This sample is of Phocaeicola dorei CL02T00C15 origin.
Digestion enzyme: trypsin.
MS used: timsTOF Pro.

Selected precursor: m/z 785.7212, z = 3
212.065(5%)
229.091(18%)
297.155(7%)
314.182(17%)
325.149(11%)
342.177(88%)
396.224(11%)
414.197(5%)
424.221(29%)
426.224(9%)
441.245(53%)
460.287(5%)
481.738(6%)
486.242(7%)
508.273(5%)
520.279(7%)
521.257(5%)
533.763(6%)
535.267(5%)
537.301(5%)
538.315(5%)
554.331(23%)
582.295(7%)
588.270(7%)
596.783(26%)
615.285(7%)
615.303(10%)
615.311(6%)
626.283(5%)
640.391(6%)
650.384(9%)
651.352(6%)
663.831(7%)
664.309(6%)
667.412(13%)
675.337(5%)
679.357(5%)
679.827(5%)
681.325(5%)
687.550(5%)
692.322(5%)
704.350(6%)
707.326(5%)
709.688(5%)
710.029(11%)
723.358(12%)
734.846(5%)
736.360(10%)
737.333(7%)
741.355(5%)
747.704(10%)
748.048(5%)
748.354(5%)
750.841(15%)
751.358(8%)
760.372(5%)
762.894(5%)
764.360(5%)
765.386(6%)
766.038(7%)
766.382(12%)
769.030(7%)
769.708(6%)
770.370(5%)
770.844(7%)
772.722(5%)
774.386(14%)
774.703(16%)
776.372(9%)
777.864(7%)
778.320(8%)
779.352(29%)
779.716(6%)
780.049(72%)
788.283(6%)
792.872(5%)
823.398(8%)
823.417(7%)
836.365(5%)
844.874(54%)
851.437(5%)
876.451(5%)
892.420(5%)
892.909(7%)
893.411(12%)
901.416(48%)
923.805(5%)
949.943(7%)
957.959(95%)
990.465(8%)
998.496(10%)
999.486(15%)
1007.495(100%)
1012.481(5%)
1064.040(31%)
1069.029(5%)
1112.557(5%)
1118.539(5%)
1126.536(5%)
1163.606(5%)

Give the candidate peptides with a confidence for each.
NNIVLLMGHGNPDENYNANKK (confidence 99%)

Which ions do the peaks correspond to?
212.065 = b2-NH3+ | 229.091 = b2+ | 314.182 = a3+ | 325.149 = b3-NH3+ | 342.177 = b3+ | 424.221 = b4-NH3+ | 426.224 = y7++ | 441.245 = b4+ | 460.287 = y4+ | 481.738 = y8-H2O++ | 537.301 = b5-NH3+ | 554.331 = b5+ | 582.295 = b11++ | 588.270 = y10-NH3++ | 596.783 = y10++ | 650.384 = b6-NH3+ | 667.412 = b6+ | 679.827 = b13-NH3++ | 709.688 = y19+++ | 747.704 = y20+++ | 750.841 = y13++ | 770.844 = y14-NH3++ | 779.352 = y14++ | 779.716 = p-H2O+++ | 780.049 = p-NH3+++ | 836.365 = y15-NH3++ | 844.874 = y15++ | 851.437 = y7+ | 892.420 = y16-H2O++ | 892.909 = y16-NH3++ | 893.411 = y16-NH3++ isotope | 901.416 = y16++ | 957.959 = y17++ | 998.496 = y18-H2O++ | 1007.495 = y18++ | 1064.040 = y19++ | 1112.557 = y20-NH3++ | 1163.606 = b11+